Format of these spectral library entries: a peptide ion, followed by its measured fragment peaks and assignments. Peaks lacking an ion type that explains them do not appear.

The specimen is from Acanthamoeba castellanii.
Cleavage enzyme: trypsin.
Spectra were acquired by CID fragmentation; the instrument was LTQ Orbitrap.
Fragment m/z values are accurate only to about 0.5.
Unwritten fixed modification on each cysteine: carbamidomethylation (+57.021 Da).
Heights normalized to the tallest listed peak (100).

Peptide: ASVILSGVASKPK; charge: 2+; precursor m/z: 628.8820
'244.22','7' y2
'258.25','6' b3
'343.30','13' a4
'353.20','6' b4-H2O
'371.23','12' b4
'459.26','12' y4
'466.29','8' b5-H2O
'484.32','6' b5
'500.63','48' y10++
'530.48','23' y5
'531.38','8' y5 isotope
'549.89','15' y11++
'571.47','6' b6
'620.08','65' prec-H2O++
'686.55','52' y7
'687.51','12' y7 isotope
'773.52','100' y8
'774.55','47' y8 isotope
'798.69','9' b9
'886.68','53' y9
'887.65','19' y9 isotope
'999.79','12' y10
Est. probability: 99%

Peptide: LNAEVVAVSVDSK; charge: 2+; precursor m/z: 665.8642
'428.22','10' b4
'448.30','32' y4
'510.24','21' b5-NH3
'527.26','25' b5
'535.23','95' y5
'536.29','25' y5 isotope
'626.42','32' b6
'627.46','10' b6 isotope
'634.22','63' y6
'656.58','40' prec-H2O++
'680.47','14' b7-NH3
'697.34','14' b7
'705.51','58' y7
'706.43','25' y7 isotope
'796.45','44' b8
'797.62','11' b8 isotope
'804.41','100' y8
'805.48','34' y8 isotope
'883.53','19' b9
'903.53','35' y9
'904.54','10' y9 isotope
'1032.69','12' y10
'1097.73','8' b11
'1103.69','23' y11
'1104.73','18' y11 isotope
Est. probability: 99%